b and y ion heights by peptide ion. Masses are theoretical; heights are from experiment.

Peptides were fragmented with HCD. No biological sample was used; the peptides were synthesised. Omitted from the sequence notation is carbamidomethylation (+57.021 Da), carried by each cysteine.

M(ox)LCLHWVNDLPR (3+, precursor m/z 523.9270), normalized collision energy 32
175.1190  80 y1+
261.1267  70 b2+
272.1717  290 y2+
385.2558  509 y3+
421.1574  60 b3+
429.1935  40 b6++
450.2403  40 y7++
500.2827  220 y4+
518.7698  350 y8++
534.2415  90 b4+
575.3118  90 y9++
614.3256  999 y5+
655.3271  460 y10++
711.8692  200 y11++
713.3940  579 y6+
857.3797  30 b6+
899.4734  450 y7+
1036.5323  90 y8+

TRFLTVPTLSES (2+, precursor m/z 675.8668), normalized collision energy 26
106.0499  20 y1+
235.0925  100 y2+
258.1561  20 b2+
322.1245  170 y3+
408.2423  40 b7++
435.2086  60 y4+
458.7662  70 b8++
515.3082  80 b9++
518.3085  60 b4+
536.2562  10 y5+
558.8242  110 b10++
619.3562  90 b5+
623.3455  20 b11++
633.3090  619 y6+
718.4246  999 b6+
732.3774  40 y7+
916.5251  150 b8+
1029.6091  220 b9+
1116.6411  120 b10+

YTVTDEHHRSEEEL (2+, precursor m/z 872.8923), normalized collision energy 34
265.1183  929 b2+
518.7440  190 y8++
580.2613  200 b5+
583.2653  150 y9++
678.3024  240 b11++
691.3026  350 y11++
740.8368  390 y12++
742.8237  300 b12++
762.3629  480 y6+
791.3606  430 y13++
807.3450  649 b13++
846.3629  230 b7+
899.4218  999 y7+
983.4218  150 b8+
1036.4806  659 y8+
1165.5232  609 y9+
1280.5502  549 y10+
1381.5979  899 y11+
1480.6663  500 y12+